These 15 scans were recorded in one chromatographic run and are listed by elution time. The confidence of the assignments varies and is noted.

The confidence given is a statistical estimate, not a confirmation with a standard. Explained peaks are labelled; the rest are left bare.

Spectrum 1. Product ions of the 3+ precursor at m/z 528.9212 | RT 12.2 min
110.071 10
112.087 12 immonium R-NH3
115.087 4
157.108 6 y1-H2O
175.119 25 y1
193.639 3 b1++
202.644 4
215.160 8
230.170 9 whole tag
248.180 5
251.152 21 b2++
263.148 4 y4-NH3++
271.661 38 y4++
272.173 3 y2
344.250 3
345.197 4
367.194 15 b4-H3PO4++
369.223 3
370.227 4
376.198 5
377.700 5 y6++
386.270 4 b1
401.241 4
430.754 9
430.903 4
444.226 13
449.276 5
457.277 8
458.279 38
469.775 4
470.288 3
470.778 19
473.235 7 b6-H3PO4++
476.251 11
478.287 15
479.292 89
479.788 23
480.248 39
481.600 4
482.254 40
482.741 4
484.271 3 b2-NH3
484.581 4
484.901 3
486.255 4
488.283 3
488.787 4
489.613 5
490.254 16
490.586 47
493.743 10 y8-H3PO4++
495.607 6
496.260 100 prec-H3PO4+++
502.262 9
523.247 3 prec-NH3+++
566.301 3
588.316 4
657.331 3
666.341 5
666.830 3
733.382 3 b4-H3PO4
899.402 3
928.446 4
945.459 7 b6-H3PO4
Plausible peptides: {"[TMT6plex]-RDYS[Phospho]PDNRPR": "99%"}
Theoretical neutral mass: 1583.7409 Da
Share of listed intensity explained: 35%
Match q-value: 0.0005

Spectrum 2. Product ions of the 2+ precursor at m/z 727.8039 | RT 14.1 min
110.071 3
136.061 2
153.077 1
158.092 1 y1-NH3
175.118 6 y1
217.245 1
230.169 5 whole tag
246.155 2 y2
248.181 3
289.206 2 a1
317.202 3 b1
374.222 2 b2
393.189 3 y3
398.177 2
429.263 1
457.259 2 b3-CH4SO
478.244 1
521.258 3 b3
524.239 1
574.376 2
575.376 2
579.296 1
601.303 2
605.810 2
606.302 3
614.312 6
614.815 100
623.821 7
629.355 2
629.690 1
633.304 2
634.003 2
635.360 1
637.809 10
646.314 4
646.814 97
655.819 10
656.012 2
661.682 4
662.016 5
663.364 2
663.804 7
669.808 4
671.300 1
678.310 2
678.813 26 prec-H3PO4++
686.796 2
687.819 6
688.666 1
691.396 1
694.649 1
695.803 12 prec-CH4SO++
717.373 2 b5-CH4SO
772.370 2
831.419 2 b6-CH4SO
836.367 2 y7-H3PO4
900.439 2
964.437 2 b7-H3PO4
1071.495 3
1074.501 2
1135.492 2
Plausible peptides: {"[TMT6plex]-SGM[Oxidation]PYNS[Phospho]M[Oxidation]AR": "90%"}
Theoretical neutral mass: 1453.5934 Da
Share of listed intensity explained: 19%
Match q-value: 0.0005

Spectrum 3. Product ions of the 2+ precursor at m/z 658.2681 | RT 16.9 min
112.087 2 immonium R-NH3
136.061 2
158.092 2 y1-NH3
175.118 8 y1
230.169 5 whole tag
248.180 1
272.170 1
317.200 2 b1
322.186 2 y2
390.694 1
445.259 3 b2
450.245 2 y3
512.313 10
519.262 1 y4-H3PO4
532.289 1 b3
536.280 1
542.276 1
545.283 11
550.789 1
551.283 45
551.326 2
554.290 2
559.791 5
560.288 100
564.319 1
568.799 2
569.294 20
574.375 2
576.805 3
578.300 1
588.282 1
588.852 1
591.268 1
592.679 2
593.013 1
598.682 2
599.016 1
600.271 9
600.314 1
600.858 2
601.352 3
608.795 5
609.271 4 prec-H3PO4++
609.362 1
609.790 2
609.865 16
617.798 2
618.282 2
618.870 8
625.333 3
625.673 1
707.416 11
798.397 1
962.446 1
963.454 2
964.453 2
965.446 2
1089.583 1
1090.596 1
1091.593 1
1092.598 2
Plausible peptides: {"[TMT6plex]-SQSS[Phospho]S[Phospho]QFR": "85%"}
Theoretical neutral mass: 1314.5210 Da
Share of listed intensity explained: 9%
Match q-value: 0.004

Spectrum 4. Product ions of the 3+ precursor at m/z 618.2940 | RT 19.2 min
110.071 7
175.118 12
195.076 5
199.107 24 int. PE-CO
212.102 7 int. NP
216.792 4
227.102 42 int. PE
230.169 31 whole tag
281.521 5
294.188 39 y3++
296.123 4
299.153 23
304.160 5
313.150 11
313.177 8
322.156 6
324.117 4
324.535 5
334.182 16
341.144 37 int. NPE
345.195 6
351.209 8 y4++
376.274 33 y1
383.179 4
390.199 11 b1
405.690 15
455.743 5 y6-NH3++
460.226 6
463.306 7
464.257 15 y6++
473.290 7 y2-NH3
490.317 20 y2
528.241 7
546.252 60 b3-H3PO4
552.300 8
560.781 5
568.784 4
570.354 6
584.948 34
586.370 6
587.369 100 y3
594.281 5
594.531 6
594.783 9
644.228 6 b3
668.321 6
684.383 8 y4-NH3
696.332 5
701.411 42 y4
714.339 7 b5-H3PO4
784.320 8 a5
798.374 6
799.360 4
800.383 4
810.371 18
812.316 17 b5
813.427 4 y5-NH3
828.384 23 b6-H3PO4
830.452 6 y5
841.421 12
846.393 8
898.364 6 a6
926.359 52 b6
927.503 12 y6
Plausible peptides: {"[TMT6plex]-C[Carbamidomethyl]SS[Phospho]PANPENPNK[TMT6plex]": "75%", "[TMT6plex]-C[Carbamidomethyl]S[Phospho]SPANPENPNK[TMT6plex]": "25%"}
The doubt is over which residue is modified.

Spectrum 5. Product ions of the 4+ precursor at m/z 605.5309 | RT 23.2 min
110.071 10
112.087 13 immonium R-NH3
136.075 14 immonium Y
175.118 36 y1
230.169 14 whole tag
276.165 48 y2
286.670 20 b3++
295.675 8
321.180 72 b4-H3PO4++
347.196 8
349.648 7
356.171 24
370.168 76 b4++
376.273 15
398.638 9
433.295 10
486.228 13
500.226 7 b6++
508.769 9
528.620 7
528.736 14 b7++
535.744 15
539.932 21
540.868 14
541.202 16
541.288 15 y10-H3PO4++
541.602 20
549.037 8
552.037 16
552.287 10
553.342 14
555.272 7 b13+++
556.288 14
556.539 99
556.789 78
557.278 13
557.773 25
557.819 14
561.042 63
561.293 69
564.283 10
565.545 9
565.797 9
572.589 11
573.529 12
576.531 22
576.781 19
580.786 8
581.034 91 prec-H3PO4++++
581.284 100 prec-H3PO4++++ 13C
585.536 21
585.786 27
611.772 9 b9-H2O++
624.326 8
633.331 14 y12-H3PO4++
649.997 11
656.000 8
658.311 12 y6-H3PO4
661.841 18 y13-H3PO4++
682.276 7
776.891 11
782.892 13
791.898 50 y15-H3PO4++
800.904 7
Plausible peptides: {"[TMT6plex]-GERS[Phospho]PYGPSPLGRPSS[Phospho]ETR": "40%", "[TMT6plex]-GERS[Phospho]PYGPSPLGRPS[Phospho]SETR": "40%", "[TMT6plex]-GERS[Phospho]PYGPS[Phospho]PLGRPSSETR": "5%"}
The doubt is over which residue is modified.

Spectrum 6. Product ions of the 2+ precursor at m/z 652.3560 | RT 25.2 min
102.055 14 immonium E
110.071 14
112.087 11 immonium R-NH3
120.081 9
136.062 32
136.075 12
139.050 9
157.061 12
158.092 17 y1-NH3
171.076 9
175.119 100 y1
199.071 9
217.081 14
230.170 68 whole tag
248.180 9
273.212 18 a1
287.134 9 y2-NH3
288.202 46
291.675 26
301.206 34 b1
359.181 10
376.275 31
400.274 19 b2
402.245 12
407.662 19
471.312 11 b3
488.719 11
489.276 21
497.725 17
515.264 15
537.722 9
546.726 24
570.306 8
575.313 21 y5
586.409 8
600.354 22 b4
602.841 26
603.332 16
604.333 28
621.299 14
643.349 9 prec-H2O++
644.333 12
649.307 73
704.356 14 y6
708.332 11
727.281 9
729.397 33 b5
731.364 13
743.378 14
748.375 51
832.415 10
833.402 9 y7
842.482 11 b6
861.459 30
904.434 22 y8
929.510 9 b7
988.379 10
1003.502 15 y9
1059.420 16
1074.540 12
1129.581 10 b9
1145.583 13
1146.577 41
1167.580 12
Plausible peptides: {"[TMT6plex]-AVAEELSAER": "99%"}
Theoretical neutral mass: 1302.6982 Da
Share of listed intensity explained: 37%
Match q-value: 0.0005

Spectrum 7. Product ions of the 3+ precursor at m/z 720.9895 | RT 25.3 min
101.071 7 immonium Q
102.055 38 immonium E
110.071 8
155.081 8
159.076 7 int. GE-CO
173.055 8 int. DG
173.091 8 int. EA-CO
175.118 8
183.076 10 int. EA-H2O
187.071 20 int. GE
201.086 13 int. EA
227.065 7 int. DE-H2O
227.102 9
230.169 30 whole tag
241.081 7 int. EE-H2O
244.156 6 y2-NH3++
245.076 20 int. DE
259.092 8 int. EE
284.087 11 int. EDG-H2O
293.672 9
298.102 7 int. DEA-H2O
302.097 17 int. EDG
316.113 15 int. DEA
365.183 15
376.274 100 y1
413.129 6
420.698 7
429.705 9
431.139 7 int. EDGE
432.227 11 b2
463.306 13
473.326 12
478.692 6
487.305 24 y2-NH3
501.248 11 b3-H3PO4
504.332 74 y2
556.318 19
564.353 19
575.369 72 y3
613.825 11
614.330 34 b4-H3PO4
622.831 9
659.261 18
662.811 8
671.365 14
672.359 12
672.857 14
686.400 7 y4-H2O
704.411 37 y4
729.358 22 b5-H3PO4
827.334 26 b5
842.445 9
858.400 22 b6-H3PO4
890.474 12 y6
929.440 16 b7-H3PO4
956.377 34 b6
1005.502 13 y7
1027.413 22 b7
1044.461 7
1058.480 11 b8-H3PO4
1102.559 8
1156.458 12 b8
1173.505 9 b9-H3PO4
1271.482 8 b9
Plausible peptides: {"[TMT6plex]-SDS[Phospho]LDEAEDGEEAQK[TMT6plex]": "95%"}
Theoretical neutral mass: 2159.9513 Da
Share of listed intensity explained: 76%
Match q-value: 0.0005

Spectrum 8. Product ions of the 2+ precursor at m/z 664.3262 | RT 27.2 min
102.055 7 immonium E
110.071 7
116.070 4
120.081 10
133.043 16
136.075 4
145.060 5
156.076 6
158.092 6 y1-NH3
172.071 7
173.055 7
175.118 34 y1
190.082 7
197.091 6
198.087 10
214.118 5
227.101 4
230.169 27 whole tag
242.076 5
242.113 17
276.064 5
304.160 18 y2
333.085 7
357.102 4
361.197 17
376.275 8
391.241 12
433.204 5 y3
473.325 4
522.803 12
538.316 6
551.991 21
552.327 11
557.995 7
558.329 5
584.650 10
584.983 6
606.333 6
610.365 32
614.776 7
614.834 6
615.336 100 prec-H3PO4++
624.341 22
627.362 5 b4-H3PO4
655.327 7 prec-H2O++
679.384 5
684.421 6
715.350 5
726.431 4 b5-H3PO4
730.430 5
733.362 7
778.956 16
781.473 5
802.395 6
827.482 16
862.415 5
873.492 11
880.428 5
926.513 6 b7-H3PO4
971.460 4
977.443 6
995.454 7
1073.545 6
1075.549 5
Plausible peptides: {"[TMT6plex]-SLQS[Phospho]VAEER": "65%", "[TMT6plex]-S[Phospho]LQSVAEER": "35%"}
The doubt is over which residue is modified.

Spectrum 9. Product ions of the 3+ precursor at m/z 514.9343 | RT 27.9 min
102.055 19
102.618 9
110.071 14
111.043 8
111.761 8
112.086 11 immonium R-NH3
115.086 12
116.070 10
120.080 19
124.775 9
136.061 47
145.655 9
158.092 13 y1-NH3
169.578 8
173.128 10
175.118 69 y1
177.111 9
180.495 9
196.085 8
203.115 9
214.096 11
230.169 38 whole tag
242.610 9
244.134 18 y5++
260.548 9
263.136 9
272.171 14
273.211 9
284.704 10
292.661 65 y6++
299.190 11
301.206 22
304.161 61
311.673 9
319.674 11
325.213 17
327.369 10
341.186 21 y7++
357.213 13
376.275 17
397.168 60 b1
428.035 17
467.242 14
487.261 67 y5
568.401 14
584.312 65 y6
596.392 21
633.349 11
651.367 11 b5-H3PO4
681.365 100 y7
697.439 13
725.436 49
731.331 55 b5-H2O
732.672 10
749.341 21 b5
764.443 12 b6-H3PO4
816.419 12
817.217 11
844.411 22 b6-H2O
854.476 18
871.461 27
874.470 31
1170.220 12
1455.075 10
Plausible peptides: {"[TMT6plex]-S[Phospho]PPASLPPPAGSR": "99%"}
Theoretical neutral mass: 1541.7806 Da
Share of listed intensity explained: 47%
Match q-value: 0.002

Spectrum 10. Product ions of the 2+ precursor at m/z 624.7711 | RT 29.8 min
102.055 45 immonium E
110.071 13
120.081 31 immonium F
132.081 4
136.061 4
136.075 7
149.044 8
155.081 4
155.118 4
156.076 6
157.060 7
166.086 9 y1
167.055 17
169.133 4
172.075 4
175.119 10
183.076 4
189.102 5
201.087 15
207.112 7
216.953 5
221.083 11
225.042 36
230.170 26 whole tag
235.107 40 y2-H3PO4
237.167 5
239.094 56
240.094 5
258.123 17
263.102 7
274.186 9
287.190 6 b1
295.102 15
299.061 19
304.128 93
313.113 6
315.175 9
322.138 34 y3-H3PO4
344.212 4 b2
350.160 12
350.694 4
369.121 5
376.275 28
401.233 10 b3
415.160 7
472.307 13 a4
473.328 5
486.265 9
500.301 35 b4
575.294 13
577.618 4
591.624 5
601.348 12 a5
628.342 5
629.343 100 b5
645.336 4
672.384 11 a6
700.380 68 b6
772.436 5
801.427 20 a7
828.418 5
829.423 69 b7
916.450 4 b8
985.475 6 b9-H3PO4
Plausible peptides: {"[TMT6plex]-GGGVEAESS[Phospho]F": "98%"}
Theoretical neutral mass: 1247.5274 Da
Share of listed intensity explained: 51%
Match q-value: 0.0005

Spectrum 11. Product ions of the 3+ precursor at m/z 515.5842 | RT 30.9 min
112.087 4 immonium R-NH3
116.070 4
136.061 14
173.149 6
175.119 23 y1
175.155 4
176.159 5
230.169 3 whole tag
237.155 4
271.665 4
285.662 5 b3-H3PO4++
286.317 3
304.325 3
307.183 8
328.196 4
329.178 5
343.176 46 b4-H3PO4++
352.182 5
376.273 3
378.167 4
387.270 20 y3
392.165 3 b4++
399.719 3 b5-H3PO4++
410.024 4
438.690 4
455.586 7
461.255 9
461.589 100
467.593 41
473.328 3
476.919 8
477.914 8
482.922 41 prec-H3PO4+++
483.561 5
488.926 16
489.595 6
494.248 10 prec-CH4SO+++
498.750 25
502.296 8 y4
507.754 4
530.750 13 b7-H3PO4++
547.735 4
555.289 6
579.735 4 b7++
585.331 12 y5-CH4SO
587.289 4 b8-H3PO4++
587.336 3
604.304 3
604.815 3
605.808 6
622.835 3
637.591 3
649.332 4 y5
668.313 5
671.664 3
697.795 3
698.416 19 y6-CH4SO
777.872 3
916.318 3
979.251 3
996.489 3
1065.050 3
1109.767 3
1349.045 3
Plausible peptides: {"[TMT6plex]-S[Phospho]RDDLM[Oxidation]DLVR": "99%"}
Theoretical neutral mass: 1543.7268 Da
Share of listed intensity explained: 37%
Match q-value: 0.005

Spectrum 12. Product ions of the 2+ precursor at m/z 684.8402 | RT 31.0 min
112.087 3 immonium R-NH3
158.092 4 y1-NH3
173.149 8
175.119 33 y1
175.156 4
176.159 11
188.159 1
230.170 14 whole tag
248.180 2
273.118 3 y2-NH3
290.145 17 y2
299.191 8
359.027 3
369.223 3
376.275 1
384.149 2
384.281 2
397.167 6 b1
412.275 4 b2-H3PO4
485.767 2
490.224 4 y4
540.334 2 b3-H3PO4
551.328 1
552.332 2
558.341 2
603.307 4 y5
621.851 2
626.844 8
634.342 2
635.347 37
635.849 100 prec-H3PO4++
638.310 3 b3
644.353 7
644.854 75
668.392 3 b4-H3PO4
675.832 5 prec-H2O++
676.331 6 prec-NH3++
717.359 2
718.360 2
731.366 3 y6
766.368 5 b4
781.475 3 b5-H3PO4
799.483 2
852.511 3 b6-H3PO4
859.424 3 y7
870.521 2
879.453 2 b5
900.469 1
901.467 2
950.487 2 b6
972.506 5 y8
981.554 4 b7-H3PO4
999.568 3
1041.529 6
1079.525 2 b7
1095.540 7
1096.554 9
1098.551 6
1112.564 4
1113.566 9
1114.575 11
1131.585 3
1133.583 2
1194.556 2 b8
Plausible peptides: {"[TMT6plex]-S[Phospho]LQQLAEDR": "99%"}
Theoretical neutral mass: 1367.6649 Da
Share of listed intensity explained: 49%
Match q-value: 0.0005

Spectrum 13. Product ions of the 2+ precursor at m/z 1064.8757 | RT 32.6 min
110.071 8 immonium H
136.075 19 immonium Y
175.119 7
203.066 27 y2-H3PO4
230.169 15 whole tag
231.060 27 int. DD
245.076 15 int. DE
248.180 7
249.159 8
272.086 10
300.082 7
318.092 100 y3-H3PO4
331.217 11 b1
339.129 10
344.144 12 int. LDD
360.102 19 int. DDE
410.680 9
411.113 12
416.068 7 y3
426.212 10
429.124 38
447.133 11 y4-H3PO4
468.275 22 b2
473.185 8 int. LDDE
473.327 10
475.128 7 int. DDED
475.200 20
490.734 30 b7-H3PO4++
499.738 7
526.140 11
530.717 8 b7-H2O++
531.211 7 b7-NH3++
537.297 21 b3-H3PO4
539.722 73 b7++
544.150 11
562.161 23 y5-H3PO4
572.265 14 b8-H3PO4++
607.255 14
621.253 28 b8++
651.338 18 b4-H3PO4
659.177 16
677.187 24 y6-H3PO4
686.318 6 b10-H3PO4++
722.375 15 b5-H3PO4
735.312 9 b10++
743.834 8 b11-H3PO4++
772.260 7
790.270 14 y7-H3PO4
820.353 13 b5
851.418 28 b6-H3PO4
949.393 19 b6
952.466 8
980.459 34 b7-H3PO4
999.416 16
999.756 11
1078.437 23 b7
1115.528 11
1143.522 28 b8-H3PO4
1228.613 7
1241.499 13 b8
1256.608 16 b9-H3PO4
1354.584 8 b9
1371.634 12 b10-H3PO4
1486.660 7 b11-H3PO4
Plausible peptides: {"[TMT6plex]-THS[Phospho]NAEEYLDDEDS[Phospho]D": "99%"}
Theoretical neutral mass: 2127.7398 Da
Share of listed intensity explained: 75%
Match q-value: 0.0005

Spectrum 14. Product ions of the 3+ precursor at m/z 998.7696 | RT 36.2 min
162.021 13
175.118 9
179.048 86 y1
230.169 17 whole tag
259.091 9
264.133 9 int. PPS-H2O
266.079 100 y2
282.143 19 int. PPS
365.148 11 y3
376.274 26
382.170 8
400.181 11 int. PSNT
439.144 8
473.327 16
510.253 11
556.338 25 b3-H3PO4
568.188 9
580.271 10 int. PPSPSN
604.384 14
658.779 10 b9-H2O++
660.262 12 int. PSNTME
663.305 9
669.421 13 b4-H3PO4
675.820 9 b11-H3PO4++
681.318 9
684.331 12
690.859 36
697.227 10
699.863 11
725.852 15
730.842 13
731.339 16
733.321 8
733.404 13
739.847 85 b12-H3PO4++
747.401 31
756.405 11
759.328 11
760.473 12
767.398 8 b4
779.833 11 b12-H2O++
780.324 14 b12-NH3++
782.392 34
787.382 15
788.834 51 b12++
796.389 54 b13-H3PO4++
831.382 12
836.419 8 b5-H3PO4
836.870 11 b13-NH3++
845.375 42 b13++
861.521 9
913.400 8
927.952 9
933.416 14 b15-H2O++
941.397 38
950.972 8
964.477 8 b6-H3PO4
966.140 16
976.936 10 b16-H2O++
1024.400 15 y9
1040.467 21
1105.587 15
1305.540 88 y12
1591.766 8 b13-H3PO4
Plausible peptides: {"[TMT6plex]-S[Phospho]RTLS[Phospho]QGSQGGQLPPSPSNTMEVSC[Carbamidomethyl]": "65%", "[TMT6plex]-SRT[Phospho]LS[Phospho]QGSQGGQLPPSPSNTMEVSC[Carbamidomethyl]": "15%", "[TMT6plex]-S[Phospho]RTLSQGS[Phospho]QGGQLPPSPSNTMEVSC[Carbamidomethyl]": "5%"}
The doubt is over which residue is modified.

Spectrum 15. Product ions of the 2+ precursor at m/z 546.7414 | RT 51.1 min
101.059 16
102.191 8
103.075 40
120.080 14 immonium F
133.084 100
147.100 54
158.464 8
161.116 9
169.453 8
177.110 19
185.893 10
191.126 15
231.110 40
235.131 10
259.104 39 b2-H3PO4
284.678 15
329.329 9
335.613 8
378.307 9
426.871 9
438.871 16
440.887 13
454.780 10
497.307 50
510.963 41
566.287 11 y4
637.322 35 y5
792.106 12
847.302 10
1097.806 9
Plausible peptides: {"[Acetyl]-S[Phospho]FVADLYR": "90%"}
Theoretical neutral mass: 1091.4689 Da
Share of listed intensity explained: 15%
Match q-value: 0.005

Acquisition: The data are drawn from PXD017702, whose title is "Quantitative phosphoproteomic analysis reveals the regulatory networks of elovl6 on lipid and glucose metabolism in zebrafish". Sample organism: Danio rerio. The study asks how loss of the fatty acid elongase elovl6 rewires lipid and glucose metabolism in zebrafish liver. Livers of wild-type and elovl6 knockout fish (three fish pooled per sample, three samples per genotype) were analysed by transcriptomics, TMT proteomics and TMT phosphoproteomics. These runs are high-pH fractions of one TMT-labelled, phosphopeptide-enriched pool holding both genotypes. Conditions of this sample: material: liver; extract: IMAC phosphopeptide enrichment; tmt mix: wild type and elovl6 knockout livers. Protease: trypsin. The instrument was Q Exactive Plus, and the fragmentation method was HCD.